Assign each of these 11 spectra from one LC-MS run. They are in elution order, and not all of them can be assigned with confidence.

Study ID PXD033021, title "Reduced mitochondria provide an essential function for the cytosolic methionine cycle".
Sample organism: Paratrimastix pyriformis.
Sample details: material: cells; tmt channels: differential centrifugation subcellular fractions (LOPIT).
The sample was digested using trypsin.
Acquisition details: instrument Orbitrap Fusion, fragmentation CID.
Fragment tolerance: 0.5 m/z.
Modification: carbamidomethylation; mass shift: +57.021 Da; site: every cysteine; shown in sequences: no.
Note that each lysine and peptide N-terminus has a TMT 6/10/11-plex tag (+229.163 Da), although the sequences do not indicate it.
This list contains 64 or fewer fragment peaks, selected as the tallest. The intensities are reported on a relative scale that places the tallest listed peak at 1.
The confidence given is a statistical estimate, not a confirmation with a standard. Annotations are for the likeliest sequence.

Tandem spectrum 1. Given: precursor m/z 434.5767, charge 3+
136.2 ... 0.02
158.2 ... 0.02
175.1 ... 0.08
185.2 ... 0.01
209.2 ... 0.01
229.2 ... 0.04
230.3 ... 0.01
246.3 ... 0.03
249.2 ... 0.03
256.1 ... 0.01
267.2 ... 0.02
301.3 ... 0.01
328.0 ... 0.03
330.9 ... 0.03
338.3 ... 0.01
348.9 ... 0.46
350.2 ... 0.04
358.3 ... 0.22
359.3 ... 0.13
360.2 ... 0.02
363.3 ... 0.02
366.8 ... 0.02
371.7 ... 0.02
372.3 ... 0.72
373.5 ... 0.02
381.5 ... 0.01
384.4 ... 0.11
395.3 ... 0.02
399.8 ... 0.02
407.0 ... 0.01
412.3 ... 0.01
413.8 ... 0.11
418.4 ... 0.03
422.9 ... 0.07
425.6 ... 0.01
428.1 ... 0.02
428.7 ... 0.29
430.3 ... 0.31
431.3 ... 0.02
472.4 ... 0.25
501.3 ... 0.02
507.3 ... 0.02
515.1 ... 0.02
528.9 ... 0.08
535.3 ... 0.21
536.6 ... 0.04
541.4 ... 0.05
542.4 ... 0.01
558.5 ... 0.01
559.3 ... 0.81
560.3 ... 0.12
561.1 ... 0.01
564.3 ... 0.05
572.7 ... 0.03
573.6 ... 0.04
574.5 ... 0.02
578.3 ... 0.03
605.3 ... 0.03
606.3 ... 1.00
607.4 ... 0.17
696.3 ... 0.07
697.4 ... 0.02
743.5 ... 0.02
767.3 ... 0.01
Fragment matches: y1 +R 175.1 | y2 +A 246.3 | y4 +AL 430.3 | y5 +E 559.3 | y6 +H 696.3 | y6(2+) 348.9 | y7(2+) +A 384.4 | b3 +AAY 535.3 | b4 +A 606.3 | b7(2+) +HEA 472.4 | b8(2+) +L 528.9 | b9(2+) +A 564.3 | y2-17 229.2 | b2 or b5(2+) 372.3 | precursor-18(3+) 428.7 | y4 M+1 431.3 | y5 M+1 560.3 | b4 M+1 607.4 | y6 M+1 697.4
Top candidate: AAYAHEALAR (firm, 99%)
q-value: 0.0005; Stretches of unproven order: A1-Y3

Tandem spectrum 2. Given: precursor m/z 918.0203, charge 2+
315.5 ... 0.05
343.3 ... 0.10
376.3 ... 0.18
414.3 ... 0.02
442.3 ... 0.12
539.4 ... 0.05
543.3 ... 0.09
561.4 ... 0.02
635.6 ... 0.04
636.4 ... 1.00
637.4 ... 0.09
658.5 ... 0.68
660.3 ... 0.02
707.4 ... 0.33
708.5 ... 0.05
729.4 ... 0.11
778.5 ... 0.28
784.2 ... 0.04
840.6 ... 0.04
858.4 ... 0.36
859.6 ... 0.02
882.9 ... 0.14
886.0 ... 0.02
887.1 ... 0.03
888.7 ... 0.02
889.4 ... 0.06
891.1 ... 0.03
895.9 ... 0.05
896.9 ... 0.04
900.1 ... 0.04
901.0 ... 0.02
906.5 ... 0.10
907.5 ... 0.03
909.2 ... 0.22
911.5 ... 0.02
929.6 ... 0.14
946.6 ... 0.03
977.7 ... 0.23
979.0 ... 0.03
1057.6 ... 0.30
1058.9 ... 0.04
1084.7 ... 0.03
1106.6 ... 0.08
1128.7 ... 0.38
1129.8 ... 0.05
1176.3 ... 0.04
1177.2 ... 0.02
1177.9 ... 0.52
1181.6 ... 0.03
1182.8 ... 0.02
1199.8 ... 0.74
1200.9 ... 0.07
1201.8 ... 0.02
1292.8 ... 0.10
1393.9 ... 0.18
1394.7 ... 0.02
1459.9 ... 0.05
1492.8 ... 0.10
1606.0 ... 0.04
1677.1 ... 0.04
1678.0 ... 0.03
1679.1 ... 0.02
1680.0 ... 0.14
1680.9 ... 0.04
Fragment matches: y1 +K 376.3 | y2 +Y 539.4 | y3 +P 636.4 | y4 +A 707.4 | y5 +A 778.5 | y6 +Q 906.5 | y7 +A 977.7 | y8 +E 1106.6 | y9 +A 1177.9 | y10 +D 1292.8 | y11 +T 1393.9 | y12 +V 1492.8 | b1 +L 343.3 | b2 +V 442.3 | b3 +T 543.3 | b4 +D 658.5 | b5 +A 729.4 | b6 +E 858.4 | b7 +A 929.6 | b8 +Q 1057.6 | b9 +A 1128.7 | b10 +A 1199.8 | b12 +PY 1459.9 | y6-17 889.4 | b6-18 840.6 | b7-18 911.5 | b10-18 1181.6 | a1 315.5 | a2 414.3 | precursor-18(2+) 909.2 | y3 M+1 637.4 | y4 M+1 708.5 | b6 M+1 859.6 | y6 M+1 907.5 | b9 M+1 1129.8 | b10 M+1 1200.9 | y11 M+1 1394.7
Top candidate: LVTDAEAQAAPYK (firm, 99%)
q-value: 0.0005; Stretches of unproven order: none

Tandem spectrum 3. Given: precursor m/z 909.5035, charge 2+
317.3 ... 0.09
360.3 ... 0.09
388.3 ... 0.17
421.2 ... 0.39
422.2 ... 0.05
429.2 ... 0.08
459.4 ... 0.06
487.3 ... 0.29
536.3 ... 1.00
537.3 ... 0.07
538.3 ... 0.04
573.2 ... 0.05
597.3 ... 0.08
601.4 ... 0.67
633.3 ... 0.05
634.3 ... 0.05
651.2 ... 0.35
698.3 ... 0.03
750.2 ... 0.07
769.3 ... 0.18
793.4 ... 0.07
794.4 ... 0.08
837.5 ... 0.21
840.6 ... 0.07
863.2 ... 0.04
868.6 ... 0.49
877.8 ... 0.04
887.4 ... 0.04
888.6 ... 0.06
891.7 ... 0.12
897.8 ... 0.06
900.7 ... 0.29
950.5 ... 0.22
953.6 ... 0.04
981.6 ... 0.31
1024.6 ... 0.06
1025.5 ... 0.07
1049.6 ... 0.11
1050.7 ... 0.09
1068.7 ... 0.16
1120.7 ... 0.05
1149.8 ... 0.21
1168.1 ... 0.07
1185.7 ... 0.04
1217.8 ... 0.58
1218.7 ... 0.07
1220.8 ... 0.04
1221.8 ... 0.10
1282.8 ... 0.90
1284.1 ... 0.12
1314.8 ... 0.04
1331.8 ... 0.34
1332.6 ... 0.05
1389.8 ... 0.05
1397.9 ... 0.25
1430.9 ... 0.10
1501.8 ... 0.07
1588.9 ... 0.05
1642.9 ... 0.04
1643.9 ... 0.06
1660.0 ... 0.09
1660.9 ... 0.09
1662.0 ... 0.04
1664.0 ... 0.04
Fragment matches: y3 +FVR 421.2 | y4 +D 536.3 | y5 +N(deam) 651.2 | y7 +SV 837.5 | y8 +L 950.5 | y9 +V 1049.6 | y10 +A 1120.7 | y11 +P 1217.8 | y12 +N 1331.8 | y13 +V 1430.9 | y14 +A 1501.8 | b1 +S 317.3 | b2 +A 388.3 | b3 +V 487.3 | b4 +N 601.4 | b5 +P 698.3 | b6 +A 769.3 | b7 +V 868.6 | b8 +L 981.6 | b9 +S 1068.7 | b11 +VN(deam) 1282.8 | b12 +D 1397.9 | b14 +FV 1643.9 | y5-18 633.3 | y12-17 1314.8 | b10-18 1149.8 | a2 360.3 | a3 459.4 | a7 840.6 | a8 953.6 | precursor-18(2+) 900.7 | y3 M+1 422.2 | y4 M+1 537.3 | y11 M+1 1218.7 | y12 M+1 1332.6
Top candidate: SAVNPAVLSVN(deam)DFVR (firm, 99%)
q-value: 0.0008; From protein: Dolichyl-diphosphooligosaccharide--protein glycosyltransferase 48 kDa subunit (PAPYR_4005, A0ABQ8UM99); Stretches of unproven order: F13-V14

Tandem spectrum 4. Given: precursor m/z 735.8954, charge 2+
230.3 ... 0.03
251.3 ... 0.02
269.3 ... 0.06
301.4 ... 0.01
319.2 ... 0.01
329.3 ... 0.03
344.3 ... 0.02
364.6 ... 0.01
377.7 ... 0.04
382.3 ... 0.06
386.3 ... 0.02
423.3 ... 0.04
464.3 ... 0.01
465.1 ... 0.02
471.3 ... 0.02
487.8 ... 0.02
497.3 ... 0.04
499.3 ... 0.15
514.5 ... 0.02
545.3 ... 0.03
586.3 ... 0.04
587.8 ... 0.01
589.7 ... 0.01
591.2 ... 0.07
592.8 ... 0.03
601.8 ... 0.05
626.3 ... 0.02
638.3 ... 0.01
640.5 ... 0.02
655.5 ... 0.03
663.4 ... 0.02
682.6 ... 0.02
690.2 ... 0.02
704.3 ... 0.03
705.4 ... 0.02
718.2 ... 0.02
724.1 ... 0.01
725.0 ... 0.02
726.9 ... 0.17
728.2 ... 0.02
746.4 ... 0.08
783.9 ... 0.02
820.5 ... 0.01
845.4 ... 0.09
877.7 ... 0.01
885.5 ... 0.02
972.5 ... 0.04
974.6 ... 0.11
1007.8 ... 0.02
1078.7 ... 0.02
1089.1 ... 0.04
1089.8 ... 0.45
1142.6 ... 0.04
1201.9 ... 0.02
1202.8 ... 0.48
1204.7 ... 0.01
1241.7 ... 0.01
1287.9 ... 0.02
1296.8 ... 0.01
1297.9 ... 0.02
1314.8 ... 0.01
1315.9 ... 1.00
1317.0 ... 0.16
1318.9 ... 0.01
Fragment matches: y2 +IH 269.3 | y3 +L 382.3 | y4 +D 497.3 | y8 972.5 | y10 +GI 1142.6 | b1 +V 329.3 | b2 +G 386.3 | b3 +I 499.3 | b4 +S 586.3 | b5 +C 746.4 | b6 +V 845.4 | b7 +E 974.6 | b8 +D 1089.8 | b9 +L 1202.8 | b10 +I 1315.9 | y2-18 251.3 | precursor-18(2+) 726.9 | b10 M+1 1317.0
Top candidate: VGISCVEDLIH (firm, 99%)
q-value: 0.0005; From protein: Multisubstrate pseudouridine synthase 7 (PAPYR_1242, A0ABQ8USG0); Stretches of unproven order: none

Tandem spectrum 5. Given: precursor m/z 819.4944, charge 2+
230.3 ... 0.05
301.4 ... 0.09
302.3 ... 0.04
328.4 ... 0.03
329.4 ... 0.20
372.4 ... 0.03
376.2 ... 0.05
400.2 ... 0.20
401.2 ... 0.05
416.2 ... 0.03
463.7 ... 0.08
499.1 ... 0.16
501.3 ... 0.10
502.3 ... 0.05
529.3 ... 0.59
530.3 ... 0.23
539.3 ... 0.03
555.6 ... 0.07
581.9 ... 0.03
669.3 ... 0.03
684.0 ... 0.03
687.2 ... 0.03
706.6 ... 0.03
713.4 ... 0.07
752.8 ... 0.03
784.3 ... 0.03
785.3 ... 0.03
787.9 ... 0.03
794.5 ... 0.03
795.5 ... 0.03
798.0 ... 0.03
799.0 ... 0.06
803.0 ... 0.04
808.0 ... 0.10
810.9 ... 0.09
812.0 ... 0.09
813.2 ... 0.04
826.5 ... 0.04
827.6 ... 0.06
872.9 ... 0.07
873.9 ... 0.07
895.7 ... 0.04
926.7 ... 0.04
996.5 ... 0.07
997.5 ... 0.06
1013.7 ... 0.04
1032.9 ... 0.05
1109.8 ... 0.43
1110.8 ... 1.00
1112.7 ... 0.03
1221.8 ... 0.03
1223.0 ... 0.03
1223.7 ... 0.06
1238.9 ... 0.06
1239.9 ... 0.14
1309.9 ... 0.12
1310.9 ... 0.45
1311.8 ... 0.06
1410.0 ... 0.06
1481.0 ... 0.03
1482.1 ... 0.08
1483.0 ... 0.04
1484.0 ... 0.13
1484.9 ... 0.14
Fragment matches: y4 416.2 | y7 +AII 713.4 | y8 +I 826.5 | y11 +PGQ(deam) 1109.8 | y12 +E 1238.9 | y13 +A 1309.9 | b1 +V 329.4 | b2 +A 400.2 | b8 996.5 | y12-17 1221.8 | b6-18 794.5 | b6-17 795.5 | a1 301.4 | a2 372.4 | a3 501.3 | y5 or b3 529.3 | b2 M+1 401.2
Top candidate: VAEPGQ(deam)IAIILAGR (fair, 65%)

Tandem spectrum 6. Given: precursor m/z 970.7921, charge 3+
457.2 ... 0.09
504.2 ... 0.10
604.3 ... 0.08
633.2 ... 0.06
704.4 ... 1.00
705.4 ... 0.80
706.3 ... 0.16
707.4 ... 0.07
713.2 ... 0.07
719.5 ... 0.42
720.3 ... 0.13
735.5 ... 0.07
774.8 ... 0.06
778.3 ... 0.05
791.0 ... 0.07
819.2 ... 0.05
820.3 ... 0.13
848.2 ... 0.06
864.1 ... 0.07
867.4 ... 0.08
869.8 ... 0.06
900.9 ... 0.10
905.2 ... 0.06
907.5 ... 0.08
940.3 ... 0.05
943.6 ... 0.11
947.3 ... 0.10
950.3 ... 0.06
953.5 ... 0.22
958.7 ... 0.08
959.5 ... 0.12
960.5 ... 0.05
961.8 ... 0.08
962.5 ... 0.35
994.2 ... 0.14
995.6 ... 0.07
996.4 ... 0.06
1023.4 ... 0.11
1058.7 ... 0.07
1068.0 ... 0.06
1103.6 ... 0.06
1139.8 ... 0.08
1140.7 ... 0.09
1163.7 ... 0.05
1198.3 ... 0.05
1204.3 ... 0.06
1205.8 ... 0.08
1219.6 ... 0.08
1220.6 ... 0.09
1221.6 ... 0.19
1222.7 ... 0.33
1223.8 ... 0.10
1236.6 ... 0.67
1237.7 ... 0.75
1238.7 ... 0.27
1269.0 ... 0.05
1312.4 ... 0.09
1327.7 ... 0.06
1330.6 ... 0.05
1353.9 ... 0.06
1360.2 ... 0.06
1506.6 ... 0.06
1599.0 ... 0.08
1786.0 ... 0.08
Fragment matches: y4 504.2 | y5 +E 633.2 | y11 1330.6 | b6 1023.4 | b13(2+) 791.0 | b16(2+) +M(ox)GM 958.7 | b19(2+) +FNT 1139.8 | b20(2+) +E 1204.3 | b22(2+) or y11-18 1312.4
Top candidate: W(kyn)EVNNFTTGAGVAM(ox)GMFNTEESIR (speculative, 20%); else W(kyn)EVNNFTTGAGVAMGM(ox)FNTEESIR (speculative, 10%)

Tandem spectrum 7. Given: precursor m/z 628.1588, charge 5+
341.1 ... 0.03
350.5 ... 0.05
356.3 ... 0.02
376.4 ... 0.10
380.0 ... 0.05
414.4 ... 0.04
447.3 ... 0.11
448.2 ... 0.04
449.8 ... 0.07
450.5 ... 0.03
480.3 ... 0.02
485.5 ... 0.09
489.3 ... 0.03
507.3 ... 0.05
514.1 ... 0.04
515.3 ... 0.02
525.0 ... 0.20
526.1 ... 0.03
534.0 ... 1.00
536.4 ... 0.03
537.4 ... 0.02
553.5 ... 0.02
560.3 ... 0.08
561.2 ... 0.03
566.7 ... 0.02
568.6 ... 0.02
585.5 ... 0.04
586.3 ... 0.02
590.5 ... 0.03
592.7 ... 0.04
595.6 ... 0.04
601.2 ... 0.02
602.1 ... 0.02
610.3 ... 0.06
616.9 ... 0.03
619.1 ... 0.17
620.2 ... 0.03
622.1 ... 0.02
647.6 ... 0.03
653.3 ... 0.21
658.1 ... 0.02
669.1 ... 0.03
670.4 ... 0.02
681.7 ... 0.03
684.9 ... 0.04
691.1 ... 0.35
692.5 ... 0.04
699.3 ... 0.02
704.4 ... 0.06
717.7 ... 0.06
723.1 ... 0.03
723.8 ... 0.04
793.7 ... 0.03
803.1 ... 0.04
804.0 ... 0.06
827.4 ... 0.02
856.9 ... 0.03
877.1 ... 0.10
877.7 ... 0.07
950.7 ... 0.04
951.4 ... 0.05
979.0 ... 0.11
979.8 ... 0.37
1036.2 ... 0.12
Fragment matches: y1 +K 376.4 | y2 +A 447.3 | y3 +L 560.3 | y8(2+) 534.0 | y10(2+) +GI 619.1 | b5 699.3 | b6 +Q 827.4 | b15(2+) 877.1 | b17(2+) +FG 979.0 | y7(2+) or b8(2+) 485.5 | y2 M+1 448.2 | y3 M+1 561.2
Top candidate: VVASLQAAGVEHVDFFGIPPNPTLAK at M+1 (firm, 99%)
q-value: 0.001; From protein: NADH-dependent butanol dehydrogenase A (PAPYR_276, A0ABQ8UVA6); Stretches of unproven order: V1-L5, A7-F15, P19-T23

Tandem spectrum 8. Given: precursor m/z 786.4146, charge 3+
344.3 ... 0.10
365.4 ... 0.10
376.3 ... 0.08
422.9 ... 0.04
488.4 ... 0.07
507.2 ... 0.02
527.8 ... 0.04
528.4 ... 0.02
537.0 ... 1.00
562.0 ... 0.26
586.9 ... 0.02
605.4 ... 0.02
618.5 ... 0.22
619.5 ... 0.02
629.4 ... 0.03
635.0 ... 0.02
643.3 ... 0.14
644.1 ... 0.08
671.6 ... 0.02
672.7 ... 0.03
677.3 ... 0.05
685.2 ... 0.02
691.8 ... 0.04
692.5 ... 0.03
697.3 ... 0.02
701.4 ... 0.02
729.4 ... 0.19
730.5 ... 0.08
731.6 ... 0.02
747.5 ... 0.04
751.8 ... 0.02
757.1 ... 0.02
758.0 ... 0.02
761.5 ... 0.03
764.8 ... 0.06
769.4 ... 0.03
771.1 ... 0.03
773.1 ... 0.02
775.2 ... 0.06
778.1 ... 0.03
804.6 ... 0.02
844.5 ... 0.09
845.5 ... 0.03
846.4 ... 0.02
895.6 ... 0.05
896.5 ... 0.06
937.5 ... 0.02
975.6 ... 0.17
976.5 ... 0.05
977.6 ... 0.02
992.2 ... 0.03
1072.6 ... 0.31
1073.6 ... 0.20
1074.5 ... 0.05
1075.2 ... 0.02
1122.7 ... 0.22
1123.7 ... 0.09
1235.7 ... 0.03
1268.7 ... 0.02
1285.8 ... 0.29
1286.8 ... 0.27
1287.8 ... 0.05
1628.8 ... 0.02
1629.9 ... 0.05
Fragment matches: y1 +K 376.3 | y4 +PQQ 729.4 | y4(2+) 365.4 | y5 +D 844.5 | y5(2+) 422.9 | y7 +PM 1072.6 | y7(2+) 537.0 | y8 +Y 1235.7 | b7 1122.7 | b7(2+) 562.0 | b8 +Y 1285.8 | b8(2+) 643.3 | b11 +PMD 1628.8 | y7-18(2+) 527.8 | y10-18(2+) 747.5 | b3 or y8(2+) 618.5 | y6 or b6 975.6 | y4 M+1 730.5 | y5 M+1 845.5 | y7 M+1 1073.6 | b7 M+1 1123.7 | b8 M+1 1286.8
Top candidate: FIQIDEFYPMDPQQK (firm, 99%)
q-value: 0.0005; From protein: Glucosamine-6-phosphate deaminase (PAPYR_5649, A0ABQ8UHG3); Stretches of unproven order: F1-F7, P9-M10, P12-Q14

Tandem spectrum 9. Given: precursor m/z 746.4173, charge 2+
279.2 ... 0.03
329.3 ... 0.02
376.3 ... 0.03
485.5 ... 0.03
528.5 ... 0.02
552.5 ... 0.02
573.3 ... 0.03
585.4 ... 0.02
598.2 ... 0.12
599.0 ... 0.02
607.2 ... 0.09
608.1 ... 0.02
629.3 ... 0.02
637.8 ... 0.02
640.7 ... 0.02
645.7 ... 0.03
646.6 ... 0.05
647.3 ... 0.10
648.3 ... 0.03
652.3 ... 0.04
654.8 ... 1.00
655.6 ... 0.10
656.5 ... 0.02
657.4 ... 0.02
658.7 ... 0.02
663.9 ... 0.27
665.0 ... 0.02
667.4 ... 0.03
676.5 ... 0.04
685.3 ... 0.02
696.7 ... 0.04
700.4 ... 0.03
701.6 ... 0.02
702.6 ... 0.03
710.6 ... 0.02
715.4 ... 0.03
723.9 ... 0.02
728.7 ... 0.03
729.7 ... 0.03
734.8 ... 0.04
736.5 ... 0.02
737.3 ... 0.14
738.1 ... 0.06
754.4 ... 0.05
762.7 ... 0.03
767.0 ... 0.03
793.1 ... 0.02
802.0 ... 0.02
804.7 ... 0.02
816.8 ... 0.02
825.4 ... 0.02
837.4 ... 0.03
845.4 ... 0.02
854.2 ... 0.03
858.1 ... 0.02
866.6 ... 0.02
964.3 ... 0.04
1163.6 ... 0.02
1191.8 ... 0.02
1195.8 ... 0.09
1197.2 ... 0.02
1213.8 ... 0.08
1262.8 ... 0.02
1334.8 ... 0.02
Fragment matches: y2 +IF 279.2 | y6 667.4 | y8 +VA 837.4 | b3 +VGV 485.5 | b6 +GIV 754.4 | b11 1213.8 | b6-18 736.5 | b11-18 1195.8 | precursor-18(2+) 737.3
Top candidate: VGVGIVADDGTIF (firm, 99%)
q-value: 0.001; From protein: N(6)-L-threonylcarbamoyladenine synthase (PAPYR_706, A0ABQ8UVU7); Stretches of unproven order: V1-V3, G4-I5, D8-T11, I12-F13

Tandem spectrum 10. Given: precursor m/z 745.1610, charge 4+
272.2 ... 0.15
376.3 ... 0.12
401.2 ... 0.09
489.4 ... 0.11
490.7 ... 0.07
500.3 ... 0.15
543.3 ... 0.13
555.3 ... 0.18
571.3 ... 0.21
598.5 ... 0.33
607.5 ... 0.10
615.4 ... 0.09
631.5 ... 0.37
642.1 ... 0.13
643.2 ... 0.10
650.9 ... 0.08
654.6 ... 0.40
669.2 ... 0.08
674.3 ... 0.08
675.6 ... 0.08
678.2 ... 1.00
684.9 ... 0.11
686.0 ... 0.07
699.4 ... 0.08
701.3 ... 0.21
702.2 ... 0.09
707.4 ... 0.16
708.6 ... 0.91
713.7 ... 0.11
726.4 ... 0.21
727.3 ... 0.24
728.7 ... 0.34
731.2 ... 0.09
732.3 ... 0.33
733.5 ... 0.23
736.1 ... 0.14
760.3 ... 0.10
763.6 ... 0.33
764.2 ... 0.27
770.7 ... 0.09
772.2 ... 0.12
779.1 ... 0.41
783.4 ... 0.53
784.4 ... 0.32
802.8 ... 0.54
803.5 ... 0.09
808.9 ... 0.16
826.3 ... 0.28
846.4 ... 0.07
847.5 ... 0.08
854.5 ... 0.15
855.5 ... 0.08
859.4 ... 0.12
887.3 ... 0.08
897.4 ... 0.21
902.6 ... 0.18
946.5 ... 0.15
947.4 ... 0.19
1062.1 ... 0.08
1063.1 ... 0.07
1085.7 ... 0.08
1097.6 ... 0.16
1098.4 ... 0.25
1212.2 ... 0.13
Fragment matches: y2 +PR 272.2 | y4 +PW 555.3 | y6 +PM 783.4 | y7 +A 854.5 | y12(2+) 678.2 | y13(2+) +P 726.4 | b8 1085.7 | b12(2+) 763.6 | b14(2+) +PA 847.5 | b15(2+) +V 897.4 | b18(2+) +VCA 1062.1 | b19(2+) +A 1097.6 | b21(2+) +PM 1212.2 | b8(2+) or y9(2+) 543.3 | y17(2+) or b16(2+) 946.5 | y6 M+1 784.4 | y7 M+1 855.5
Top candidate: SLNPHLPPLDVIPAVVCAAPMPWPR at M+1 (firm, 98%)
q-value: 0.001; From protein: Narbonolide/10-deoxymethynolide synthase PikA1 (PAPYR_8948, A0ABQ8U9J5); Stretches of unproven order: S1-P8, L9-I12, V16-A18, P20-M21, P22-W23, P24-R25

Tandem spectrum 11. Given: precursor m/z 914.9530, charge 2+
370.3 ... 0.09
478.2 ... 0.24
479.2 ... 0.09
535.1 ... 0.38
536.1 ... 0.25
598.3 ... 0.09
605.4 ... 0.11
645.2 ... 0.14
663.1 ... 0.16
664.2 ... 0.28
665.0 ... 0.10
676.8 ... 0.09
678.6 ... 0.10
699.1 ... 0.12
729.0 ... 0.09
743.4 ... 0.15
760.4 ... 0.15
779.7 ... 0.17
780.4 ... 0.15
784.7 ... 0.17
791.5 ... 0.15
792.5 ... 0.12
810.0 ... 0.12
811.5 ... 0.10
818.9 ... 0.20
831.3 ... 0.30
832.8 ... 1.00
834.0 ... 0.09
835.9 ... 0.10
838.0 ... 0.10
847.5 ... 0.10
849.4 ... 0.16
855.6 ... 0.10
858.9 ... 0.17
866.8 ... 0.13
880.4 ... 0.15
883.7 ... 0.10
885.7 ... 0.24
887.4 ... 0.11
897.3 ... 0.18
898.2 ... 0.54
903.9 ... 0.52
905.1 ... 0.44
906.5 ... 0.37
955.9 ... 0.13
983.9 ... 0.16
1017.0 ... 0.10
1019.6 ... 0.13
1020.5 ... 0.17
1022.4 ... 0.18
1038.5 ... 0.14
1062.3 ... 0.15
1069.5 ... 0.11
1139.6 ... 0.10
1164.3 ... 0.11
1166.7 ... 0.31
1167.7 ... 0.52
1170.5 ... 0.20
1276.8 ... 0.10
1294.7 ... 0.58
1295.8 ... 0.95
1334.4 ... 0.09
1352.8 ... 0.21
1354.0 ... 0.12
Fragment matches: y4 478.2 | y5 +G 535.1 | y9 1038.5 | y10 +E 1167.7 | b3 +LDF 605.4 | b5 +GE 791.5 | b7 +ID 1019.6 | b8 +F 1166.7 | b9 +Q 1294.7 | b9-18 1276.8 | y4 M+1 479.2
Top candidate: LDFGEIDFQGPQSF (firm, 98%)
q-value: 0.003; From protein: Uncharacterized protein (PAPYR_7329, A0ABQ8UD91); Stretches of unproven order: L1-F3, I6-D7, P11-F14